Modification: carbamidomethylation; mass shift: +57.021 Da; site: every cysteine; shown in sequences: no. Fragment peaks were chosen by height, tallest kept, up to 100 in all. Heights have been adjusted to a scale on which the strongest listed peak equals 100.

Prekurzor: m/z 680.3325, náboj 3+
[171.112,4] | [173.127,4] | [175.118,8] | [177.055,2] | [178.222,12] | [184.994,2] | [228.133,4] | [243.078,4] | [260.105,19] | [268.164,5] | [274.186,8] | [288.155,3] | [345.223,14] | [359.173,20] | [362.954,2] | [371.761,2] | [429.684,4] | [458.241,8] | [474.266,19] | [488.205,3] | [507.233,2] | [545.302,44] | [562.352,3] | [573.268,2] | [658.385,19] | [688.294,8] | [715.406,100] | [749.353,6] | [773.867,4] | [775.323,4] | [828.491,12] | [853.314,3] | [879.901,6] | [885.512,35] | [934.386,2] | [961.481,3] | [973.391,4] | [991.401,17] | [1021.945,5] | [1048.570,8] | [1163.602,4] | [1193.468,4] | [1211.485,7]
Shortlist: {"VCVVDDSTDYGLGLAEAVR": "99%"}
Chemical formula: C86H139N23O32S | Theoretical neutral mass: 2037.9677 Da | Backbone bonds with an ion: 17 of 18
Annotation: 175.12 [y1]; 274.19 [y2]; 345.22 [y3]; 474.27 [y4]; 545.30 [y5]; 658.39 [y6]; 715.41 [y7]; 828.49 [y8]; 885.51 [y9]; 1048.57 [y10]; 1163.60 [y11]; 260.11 [b2]; 359.17 [b3]; 458.24 [b4]; 573.27 [b5]; 688.29 [b6]; 775.32 [b7]; 991.40 [b9]; 1211.49 [b11]; 973.39 [b9-H2O]; 1193.47 [b11-H2O]; 171.11 [int(GL)]; 228.13 [int(GLG)]

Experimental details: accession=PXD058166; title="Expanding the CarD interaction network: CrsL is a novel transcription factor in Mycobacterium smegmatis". The sample was prepared from Mycolicibacterium smegmatis. Experimental condition: material: cells; genotype: ApeB-FLAG; treatment: anhydrotetracycline induction; dose: 10 ng/mL anhydrotetracycline; time: stationary phase (24 h); medium: Middlebrook 7H9 with 0.2% glycerol and 0.05% Tween 80; extract: anti-FLAG immunoprecipitation eluate. Enzyme: trypsin. The peptide ions were fragmented by HCD; the mass spectrometer was Orbitrap Fusion Lumos.